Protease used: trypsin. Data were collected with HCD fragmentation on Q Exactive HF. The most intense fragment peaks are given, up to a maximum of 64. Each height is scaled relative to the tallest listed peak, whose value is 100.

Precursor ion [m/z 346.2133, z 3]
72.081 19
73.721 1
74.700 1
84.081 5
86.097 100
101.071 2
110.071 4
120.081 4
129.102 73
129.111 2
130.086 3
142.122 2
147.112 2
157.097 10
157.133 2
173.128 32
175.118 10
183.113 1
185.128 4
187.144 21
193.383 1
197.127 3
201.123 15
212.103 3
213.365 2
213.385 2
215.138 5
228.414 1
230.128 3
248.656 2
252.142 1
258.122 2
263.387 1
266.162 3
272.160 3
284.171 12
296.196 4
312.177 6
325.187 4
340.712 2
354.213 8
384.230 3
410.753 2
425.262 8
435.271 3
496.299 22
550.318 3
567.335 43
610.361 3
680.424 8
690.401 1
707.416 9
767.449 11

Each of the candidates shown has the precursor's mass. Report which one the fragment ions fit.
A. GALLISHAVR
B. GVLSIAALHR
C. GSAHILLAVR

It is B, GVLSIAALHR. b and y ions matched in the spectrum: 1 for A, 12 for B and 1 for C.

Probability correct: 0.99
Fragment assignments:
m/z 72.081: imm(V)
m/z 86.097: imm(L/I)
m/z 110.071: imm(H)
m/z 129.102: a2
m/z 157.097: b2
m/z 157.133: internal IA-28
m/z 173.128: internal LS-28
m/z 175.118: y1
m/z 183.113: internal LS-18
m/z 185.128: internal IA
m/z 201.123: internal LS
m/z 248.656: y4^2+
m/z 272.160: internal SIA
m/z 284.171: y5^2+
m/z 312.177: y2
m/z 340.712: y6^2+
m/z 384.230: y7^2+
m/z 425.262: y3
m/z 496.299: y4
m/z 567.335: y5
m/z 680.424: y6
m/z 767.449: y7